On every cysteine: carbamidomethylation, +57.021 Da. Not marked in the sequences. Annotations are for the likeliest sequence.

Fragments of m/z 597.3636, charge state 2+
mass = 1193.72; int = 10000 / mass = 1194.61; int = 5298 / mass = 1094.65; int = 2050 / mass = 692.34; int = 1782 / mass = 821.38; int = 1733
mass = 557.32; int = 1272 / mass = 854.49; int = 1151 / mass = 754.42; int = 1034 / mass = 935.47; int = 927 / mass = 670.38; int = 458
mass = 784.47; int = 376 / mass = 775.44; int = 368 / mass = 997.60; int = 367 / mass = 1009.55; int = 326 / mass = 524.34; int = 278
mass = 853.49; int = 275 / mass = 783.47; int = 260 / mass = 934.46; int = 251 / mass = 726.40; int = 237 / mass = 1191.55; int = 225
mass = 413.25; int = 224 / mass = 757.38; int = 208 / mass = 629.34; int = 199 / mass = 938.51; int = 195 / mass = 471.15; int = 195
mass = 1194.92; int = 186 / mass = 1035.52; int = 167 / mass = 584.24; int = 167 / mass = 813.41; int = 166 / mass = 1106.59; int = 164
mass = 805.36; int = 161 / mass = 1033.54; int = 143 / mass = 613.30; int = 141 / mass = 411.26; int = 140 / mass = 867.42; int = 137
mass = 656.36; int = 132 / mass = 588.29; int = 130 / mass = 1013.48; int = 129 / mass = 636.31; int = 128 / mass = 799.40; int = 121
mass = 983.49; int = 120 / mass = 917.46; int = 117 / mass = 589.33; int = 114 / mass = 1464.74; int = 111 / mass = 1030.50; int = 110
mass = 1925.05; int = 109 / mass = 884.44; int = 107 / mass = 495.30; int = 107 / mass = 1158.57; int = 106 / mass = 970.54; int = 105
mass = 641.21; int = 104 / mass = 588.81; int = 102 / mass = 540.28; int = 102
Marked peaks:
670.38,y6
783.47,y7 +I
997.60,y8 +K[hydroxyisobutyryl]
1094.65,y9 +P
411.26,b3 +VPK[hydroxyisobutyryl]
524.34,b4 +I
1193.72,p
Peptide call: VPK[hydroxyisobutyryl]IAPDVLR [40%]; or none of these [60%]

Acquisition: The sample was sourced from Mus musculus. The digesting enzyme was trypsin. The spectra were recorded on timsTOF Pro. Charge deconvolution was applied to those fragments whose charge was readable.